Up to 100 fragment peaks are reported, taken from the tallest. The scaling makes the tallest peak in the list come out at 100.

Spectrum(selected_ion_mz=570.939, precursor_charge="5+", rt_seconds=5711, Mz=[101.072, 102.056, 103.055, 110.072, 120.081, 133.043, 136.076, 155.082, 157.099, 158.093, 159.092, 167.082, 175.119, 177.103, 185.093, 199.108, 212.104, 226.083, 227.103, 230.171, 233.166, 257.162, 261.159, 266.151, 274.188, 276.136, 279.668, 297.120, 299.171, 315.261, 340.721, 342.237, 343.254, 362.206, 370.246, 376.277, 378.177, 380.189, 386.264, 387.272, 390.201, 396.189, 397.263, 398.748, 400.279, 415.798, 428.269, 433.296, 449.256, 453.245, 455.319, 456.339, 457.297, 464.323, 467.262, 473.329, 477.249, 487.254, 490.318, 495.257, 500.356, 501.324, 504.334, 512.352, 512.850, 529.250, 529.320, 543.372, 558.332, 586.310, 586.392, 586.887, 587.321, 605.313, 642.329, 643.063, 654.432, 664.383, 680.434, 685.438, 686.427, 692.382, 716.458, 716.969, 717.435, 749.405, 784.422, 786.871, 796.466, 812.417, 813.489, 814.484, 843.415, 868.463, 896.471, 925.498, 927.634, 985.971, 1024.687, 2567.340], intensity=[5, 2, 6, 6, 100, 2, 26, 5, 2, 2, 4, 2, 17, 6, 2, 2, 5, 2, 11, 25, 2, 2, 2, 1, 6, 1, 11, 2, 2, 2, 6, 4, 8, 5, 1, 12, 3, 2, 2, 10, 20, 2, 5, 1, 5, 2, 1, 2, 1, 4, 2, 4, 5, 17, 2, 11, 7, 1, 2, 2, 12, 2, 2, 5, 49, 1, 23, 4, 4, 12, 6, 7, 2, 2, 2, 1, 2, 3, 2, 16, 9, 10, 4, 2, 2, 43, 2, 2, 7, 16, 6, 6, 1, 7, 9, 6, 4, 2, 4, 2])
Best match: (tmt)-C(cam)PVPEIPGGPSVFIFPPK(tmt)PK(tmt)
Estimated confidence: 99%
Alternatives: n/a
Formula: C128[13C]12H219N26[15N]3O31S; Bonds covered: 11 of 19; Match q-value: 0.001; Neutral mass: 2849.659 Da; Stretches of unproven order: V3-E5, P7-V12, F13-I14
Peak identities:
120.081  Imm-F
512.850  y5 2+
230.171  cleaved tag
390.201  b1
464.323  y4 2+
812.417  b5
376.277  y1
473.329  y2
925.498  b6
586.392  y6 2+
212.104  PGG internal
362.206  a1
342.237  y5 3+
1024.687  y5
927.634  y4
558.332  a3
716.458  y8 2+
455.319  y2-H2O
504.334  y5-NH3 2+
784.422  a5
102.056  Imm-E
495.257  PGGPSV internal
415.798  y3 2+
396.189  PGGPS internal
133.043  Imm-C(cam)
487.254  b2
Probably mixed in: (tmt)-LGEYGFQNALLVR/3 at m/z 570.33, with y1 175.119, y2 274.188, y3 387.272, b2 400.279, y4 500.356, b3 529.320, y6 685.438, b4 692.382, b5 749.405, y7 813.489, b6 896.471

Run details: The sample originates from Felis catus. The study looks for serum protein biomarkers of feline primary cardiomyopathy with congestive heart failure. Serum from cats with cardiomyopathy and congestive heart failure, cats with asymptomatic cardiomyopathy and healthy cats was compared by TMT-based quantitative proteomics. Each run is a TMT sixplex pool of five samples plus a pooled internal standard. Conditions of this sample: material: serum. The proteins underwent trypsin digestion. Instrument used: Q Exactive.